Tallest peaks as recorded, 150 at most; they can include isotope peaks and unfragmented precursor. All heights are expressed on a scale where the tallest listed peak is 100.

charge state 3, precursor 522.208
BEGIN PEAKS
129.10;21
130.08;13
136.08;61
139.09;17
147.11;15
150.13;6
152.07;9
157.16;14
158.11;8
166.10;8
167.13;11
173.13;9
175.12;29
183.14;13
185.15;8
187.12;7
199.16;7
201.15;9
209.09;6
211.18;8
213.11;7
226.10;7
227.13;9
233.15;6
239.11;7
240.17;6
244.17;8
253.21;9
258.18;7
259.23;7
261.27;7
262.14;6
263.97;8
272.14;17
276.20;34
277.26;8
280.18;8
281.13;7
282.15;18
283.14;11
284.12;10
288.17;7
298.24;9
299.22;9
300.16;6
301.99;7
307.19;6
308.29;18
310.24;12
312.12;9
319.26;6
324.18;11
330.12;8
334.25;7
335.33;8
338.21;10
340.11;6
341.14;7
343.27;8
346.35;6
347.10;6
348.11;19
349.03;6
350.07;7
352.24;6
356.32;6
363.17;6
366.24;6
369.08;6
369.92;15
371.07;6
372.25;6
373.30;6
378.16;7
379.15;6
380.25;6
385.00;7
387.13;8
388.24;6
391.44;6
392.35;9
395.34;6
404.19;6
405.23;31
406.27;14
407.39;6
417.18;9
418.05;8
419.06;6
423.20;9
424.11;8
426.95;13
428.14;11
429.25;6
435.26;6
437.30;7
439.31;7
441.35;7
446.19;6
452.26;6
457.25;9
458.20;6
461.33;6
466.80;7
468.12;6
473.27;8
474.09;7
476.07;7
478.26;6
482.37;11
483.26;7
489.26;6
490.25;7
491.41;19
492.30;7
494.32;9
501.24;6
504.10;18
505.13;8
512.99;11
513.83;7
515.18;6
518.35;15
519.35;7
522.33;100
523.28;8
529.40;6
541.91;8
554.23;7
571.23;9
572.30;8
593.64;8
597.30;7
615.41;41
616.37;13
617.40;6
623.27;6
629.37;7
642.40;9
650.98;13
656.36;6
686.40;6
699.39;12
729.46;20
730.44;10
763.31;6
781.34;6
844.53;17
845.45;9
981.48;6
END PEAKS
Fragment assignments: y5 615.41; y2 276.20; y3 405.23; y1 175.12; y6 729.46; y8 2+ 491.41; b3-H3PO4 282.15; y7 844.53; y4 518.35; y5 isotope 616.37; y11 2+ 650.98; y12 2+ 699.39; b2-H3PO4 167.13; y6 isotope 730.44; y7 isotope 845.45; y9 2+ 541.91; y4 isotope 519.35; y8 981.48
Putative IDs: {"S[+79.9663]PDCTHDNPLETR": "99%"}
Matched intensity: 21%
Backbone bonds with an ion: 11 of 12
From protein: Sodium/potassium-transporting ATPase subunit alpha-3 (Atp1a3, Q6PIC6)
Protein positions: 218-230
Observed mass: 1563.602 Da

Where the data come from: Organism: Mus musculus. Instrument for these spectra: Orbitrap Fusion Lumos. The fragment scans are low resolution (about ±0.5 m/z).